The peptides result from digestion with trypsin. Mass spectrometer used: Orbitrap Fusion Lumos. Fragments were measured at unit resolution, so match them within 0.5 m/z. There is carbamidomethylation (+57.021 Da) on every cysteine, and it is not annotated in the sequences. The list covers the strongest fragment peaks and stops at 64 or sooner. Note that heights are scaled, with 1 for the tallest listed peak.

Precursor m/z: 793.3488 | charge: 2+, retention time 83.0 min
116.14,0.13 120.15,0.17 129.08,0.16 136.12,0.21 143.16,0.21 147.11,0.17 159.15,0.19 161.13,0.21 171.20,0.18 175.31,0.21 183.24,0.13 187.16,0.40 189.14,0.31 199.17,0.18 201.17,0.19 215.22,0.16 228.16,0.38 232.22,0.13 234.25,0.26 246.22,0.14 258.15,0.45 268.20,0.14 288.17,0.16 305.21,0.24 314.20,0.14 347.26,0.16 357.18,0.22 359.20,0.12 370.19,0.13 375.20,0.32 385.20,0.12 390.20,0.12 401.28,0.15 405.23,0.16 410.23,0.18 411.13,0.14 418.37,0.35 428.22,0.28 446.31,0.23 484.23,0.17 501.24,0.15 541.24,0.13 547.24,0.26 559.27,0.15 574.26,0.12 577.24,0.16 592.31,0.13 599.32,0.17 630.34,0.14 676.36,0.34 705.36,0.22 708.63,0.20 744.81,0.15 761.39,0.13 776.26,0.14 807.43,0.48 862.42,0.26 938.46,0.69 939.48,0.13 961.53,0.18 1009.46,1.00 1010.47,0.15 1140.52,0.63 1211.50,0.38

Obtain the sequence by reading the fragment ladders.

For precursor m/z 793.3488 and charge 2+: neutral mass 1584.683 Da.

Take water plus a proton (19.018) as the start and read the y series from the C-terminus:
y1 147.11: +128.09 = K/Q
y2 234.25: +87.14 = S
y3 305.21: +70.96 = A
y4 418.37: +113.16 = L/I
y5 547.24: +128.87 = E
y6 676.36: +129.12 = E
y7 807.43: +131.07 = M
y8 938.46: +131.03 = M
y9 1009.46: +71.00 = A
y10 1140.52: +131.06 = M
y11 1211.50: +70.98 = A
Whole peptide (MH+) minus the last y ion: 374.19 = a gap, not read here

Start at 1.007 (a proton) and follow the b series from the N-terminus:
b2 189.14: +188.13 = a gap (could be G + M, or S + T, in either order)
b3 246.22: +57.08 = G
b4 375.20: +128.98 = E
b5 446.31: +71.11 = A
b6 577.24: +130.93 = M

Putting the steps together: [gap 188.13]GEAMAMMEELAS(K/Q). This is not a full sequence. Mass does not tell L from I, so L stands for either.

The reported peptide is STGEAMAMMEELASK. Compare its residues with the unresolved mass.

- ST: calculated 188.080, observed 188.13
Whole peptide: calculated 1584.683 Da, measured 1584.683.

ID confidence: 99%
Annotation: 129.08 y1-H2O | 147.11 y1 | 161.13 a2 | 189.14 b2 | 228.16 b3-H2O | 234.25 y2 | 246.22 b3 | 288.17 y3-NH3 | 305.21 y3 | 347.26 a4 | 357.18 b4-H2O | 375.20 b4 | 401.28 y4-NH3 | 418.37 y4 | 428.22 b5-H2O | 446.31 b5 | 547.24 y5 | 559.27 b6-H2O | 577.24 b6 | 630.34 b7-H2O | 676.36 y6 | 761.39 b8-H2O | 807.43 y7 | 938.46 y8 | 939.48 y8 13C | 1009.46 y9 | 1010.47 y9 13C | 1140.52 y10 | 1211.50 y11